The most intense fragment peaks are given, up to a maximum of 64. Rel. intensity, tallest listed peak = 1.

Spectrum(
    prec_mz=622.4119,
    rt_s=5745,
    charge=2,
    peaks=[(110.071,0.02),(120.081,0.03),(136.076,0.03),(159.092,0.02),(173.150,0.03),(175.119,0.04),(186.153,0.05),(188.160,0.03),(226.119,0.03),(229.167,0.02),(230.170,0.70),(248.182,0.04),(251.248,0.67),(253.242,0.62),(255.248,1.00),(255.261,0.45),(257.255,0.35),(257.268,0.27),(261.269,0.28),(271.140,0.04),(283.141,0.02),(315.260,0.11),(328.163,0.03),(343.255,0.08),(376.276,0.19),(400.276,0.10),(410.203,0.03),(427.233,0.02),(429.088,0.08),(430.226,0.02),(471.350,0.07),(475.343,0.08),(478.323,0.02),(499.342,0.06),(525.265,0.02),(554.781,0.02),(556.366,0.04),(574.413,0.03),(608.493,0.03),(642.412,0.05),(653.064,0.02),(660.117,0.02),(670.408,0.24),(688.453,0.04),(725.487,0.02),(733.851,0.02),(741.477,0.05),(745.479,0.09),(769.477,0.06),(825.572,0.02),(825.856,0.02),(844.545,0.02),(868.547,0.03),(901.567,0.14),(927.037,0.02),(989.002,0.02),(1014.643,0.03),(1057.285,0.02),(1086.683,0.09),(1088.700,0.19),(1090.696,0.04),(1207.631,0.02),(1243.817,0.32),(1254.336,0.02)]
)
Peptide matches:
1. (tmt)-IGVGNVVK(tmt)	0.99
Calculated monoisotopic mass: 1242.8066 Da | Mass error: +2.2 ppm | Intensity explained: 34% | Cleavages seen: 7 of 7 | Protein: Talin-1-like (A0A3Q2GFM3) | Protein's organism: Cyprinodon variegatus | Precursor neutral mass: 1242.809 Da
Fragment ions: 376.276 (y1); 475.343 (y2); 574.413 (y3); 688.453 (y4); 745.479 (y5); 844.545 (y6); 901.567 (y7); 343.255 (b1); 400.276 (b2); 499.342 (b3); 556.366 (b4); 670.408 (b5); 769.477 (b6); 868.547 (b7); 315.260 (a1); 471.350 (a3); 642.412 (a5); 741.477 (a6); 1243.817 (precursor); 230.170 (intact tag)

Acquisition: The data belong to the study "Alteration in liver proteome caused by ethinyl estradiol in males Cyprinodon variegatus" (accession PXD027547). Material from Cyprinodon variegatus was analysed. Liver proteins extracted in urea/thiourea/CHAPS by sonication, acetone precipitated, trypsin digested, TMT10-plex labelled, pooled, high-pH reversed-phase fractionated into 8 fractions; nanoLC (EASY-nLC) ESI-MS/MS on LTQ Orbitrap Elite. Sample details: run type: fraction series; material: liver; sex: male; TMT mix: 5 ethinyl estradiol 100 ng/L pools and 5 solvent control (DMSO) pools; time: 7 days exposure. Protein digestion was performed with trypsin. The measurements were made on LTQ Orbitrap Elite.